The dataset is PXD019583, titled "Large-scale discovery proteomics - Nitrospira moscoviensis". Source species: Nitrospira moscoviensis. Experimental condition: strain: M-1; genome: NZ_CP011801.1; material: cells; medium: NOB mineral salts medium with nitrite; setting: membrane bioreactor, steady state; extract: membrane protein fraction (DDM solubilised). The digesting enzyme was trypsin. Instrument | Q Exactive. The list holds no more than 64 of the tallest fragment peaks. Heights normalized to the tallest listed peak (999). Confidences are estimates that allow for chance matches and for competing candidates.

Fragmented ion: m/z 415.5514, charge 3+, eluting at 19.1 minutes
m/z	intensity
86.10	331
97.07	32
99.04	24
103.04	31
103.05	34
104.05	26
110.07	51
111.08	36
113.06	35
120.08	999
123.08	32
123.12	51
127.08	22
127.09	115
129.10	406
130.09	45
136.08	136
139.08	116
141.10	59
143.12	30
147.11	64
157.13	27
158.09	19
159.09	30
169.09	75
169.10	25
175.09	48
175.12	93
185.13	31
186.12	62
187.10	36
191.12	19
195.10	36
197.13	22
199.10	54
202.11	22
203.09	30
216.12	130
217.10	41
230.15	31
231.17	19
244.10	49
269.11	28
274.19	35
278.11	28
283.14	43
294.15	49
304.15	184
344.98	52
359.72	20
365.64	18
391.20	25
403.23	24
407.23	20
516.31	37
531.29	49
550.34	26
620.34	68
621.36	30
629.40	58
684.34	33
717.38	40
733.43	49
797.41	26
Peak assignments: 147.11 y1 +K; 294.15 y2 +M(ox); 407.23 y3 +L; 684.34 y6 +GGY; 797.41 y7 +L; 129.10 y1-H2O; 130.09 y1-NH3; 230.15 y2-CH4SO; 620.34 y6-CH4SO; 733.43 y7-CH4SO; 278.11 GGY internal; 391.20 LGGY internal; 86.10 L/I immonium; 104.05 M immonium; 120.08 F immonium; 136.08 Y immonium
Ranking:
1. FDGKLGGYLM(ox)K 0.99
Molecular formula: C57H89N13O16S
Calculated monoisotopic mass: 1243.6271 Da
Bond coverage: 5 of 10
Source protein: Putative NHL repeat protein (NITMOv2_1342, A0A0K2G9Z7)
Residues the ladder does not order: F1-K4, G6-Y8